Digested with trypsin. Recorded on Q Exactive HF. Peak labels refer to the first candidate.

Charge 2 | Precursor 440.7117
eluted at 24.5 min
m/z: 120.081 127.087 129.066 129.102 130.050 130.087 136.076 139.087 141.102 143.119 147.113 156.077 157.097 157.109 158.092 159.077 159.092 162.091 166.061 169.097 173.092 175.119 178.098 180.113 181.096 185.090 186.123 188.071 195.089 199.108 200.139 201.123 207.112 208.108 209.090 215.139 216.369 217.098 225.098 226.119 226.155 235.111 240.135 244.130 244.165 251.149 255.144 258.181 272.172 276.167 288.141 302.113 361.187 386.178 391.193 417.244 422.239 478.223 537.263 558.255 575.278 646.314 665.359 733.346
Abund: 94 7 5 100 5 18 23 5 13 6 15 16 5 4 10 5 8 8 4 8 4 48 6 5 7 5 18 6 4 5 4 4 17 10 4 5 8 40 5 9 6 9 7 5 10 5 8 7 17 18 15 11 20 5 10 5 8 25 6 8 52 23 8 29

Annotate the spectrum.
Imm-F 120.081, int. AP-CO 141.102, int. PS-CO 157.097, y1-H2O 157.109, y1-NH3 158.092, int. SA 159.077, int. AP 169.097, y1 175.119, int. PS 185.090, a2 207.112, b2-H2O 217.098, y5^2 288.141, y3 391.193, y4 478.223, y5-NH3 558.255, y5 575.278, y6 646.314, y7 733.346

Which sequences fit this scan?
FSAPSSER
Certainty: 99%

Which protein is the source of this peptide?
60S ribosomal protein L26-1 (Aud_004293, A0A8H3NY48, Aspergillus udagawae), residues 20 to 27; it is shared, with other genes numbering 2.

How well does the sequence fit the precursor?
Expected m/z 440.7116; deviation +0.2 ppm.

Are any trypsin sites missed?
None.